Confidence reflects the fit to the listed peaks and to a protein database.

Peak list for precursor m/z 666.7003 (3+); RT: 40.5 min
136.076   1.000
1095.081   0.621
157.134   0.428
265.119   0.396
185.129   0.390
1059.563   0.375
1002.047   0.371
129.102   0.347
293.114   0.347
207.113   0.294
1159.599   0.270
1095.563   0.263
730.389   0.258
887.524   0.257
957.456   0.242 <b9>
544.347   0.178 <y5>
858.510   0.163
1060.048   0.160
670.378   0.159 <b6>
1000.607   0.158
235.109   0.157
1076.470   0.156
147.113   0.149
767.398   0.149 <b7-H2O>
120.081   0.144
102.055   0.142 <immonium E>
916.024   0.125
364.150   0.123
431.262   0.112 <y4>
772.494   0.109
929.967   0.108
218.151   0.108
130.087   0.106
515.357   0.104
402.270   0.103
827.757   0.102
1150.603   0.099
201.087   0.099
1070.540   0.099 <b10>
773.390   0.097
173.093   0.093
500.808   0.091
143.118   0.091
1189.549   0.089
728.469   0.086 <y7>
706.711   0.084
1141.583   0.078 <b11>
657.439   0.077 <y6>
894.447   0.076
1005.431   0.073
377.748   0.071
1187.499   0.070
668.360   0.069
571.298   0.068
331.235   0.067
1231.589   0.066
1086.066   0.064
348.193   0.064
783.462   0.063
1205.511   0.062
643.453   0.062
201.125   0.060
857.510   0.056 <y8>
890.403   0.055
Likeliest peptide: KALEEVN[+0.9840]GDLAEAILKLGN
P(correct): 0.80
Lower-ranked matches: none close
Neutral mass: 1997.079 Da

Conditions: Species in the dataset: Nitratidesulfovibrio vulgaris str. Hildenborough and Methanococcus maripaludis S2. Enzyme: trypsin. Instrument: Orbitrap Exploris 480; fragmentation: HCD.